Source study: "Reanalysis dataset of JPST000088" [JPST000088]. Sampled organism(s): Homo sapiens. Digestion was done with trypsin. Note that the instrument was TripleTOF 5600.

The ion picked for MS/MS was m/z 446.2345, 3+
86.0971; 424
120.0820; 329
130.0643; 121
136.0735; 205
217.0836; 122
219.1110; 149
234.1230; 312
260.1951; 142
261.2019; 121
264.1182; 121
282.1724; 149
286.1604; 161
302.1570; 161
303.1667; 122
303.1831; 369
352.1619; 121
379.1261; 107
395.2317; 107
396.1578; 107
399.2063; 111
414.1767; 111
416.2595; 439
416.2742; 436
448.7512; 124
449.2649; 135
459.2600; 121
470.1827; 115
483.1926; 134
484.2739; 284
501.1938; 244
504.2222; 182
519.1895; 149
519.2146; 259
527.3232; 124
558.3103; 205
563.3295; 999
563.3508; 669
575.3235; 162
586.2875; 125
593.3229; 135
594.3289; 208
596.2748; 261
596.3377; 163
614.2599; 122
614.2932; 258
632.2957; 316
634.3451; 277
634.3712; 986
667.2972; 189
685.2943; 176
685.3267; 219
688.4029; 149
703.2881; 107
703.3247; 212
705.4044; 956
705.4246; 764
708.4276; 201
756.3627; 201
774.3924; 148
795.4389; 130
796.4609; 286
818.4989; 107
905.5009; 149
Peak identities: y2 303.1831, y3 416.2595, y4 563.3295, y4++ 282.1724, y5 634.3712, y6 705.4044, y7 818.4989, b6 519.2146, b7 632.2957, b8 703.3247, b6-H2O 501.1938, b7-H2O 614.2932, b8-H2O 685.3267, b9-H2O 756.3627, int SE 217.0836, Imm-L/I 86.0971, Imm-F 120.0820
Interpretation: AGSSESIAAFIQR
Confidence in the match: 99%
Theoretical neutral mass: 1335.6783 Da
Precursor error: +2.5 ppm
Intensity explained: 43%
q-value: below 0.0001
Organism: Homo sapiens